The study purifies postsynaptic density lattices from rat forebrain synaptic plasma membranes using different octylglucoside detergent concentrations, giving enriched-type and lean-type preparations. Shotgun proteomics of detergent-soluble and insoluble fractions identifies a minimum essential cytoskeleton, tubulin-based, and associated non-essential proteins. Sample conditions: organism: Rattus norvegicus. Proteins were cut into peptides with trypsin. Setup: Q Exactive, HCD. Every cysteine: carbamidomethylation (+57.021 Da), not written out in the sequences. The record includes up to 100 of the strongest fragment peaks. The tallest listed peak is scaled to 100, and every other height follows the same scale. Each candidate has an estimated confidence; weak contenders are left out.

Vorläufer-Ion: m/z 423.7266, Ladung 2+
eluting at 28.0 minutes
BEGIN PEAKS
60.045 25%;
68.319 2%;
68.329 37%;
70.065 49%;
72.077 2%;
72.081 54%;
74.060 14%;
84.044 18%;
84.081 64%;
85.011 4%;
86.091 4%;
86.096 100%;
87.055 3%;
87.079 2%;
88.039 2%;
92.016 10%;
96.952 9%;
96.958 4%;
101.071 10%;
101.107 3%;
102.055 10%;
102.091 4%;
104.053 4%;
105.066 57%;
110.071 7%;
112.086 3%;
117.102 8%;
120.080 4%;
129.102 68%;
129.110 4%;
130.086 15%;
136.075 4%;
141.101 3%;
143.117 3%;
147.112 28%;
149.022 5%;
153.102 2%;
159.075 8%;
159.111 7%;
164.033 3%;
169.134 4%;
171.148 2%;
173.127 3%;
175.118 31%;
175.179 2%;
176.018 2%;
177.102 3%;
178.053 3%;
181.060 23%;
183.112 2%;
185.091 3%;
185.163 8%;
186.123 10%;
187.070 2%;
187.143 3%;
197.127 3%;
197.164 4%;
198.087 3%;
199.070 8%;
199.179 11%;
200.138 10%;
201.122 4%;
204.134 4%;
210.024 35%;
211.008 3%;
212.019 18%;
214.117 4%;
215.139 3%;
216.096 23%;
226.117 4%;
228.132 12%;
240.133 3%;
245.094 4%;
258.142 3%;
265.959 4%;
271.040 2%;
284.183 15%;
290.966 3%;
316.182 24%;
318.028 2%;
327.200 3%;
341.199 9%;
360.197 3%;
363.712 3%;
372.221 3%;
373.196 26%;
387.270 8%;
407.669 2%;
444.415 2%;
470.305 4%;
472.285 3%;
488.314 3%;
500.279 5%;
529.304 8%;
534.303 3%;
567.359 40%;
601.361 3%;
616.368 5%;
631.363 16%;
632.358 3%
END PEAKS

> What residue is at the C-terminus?
R (arginine).

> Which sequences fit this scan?
1) SQPM[Oxidation]VLR (high, 90%)

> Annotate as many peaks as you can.
Imm-L/I at 86.096 | Imm-V at 72.081 | Imm-P at 70.065 | y5-CH4SO at 567.359 | y1 at 175.118 | a1 at 60.045 | y5^2 at 316.182 | b2 at 216.096 | Imm-Q-NH3 at 84.044 | y5-CH4SO^2 at 284.183 | Imm-Q at 101.071 | b2-NH3 at 199.070 | y3 at 387.270 | Imm-M at 104.053 | y4-CH4SO at 470.305 | Imm-R-NH3 at 112.086 | y4 at 534.303 | b2-H2O at 198.087

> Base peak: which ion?
m/z 86.096 represents Imm-L/I, namely the immonium ion of leucine or isoleucine.

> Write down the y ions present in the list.
y1, y3, y4 and y5.

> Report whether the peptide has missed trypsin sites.
None present.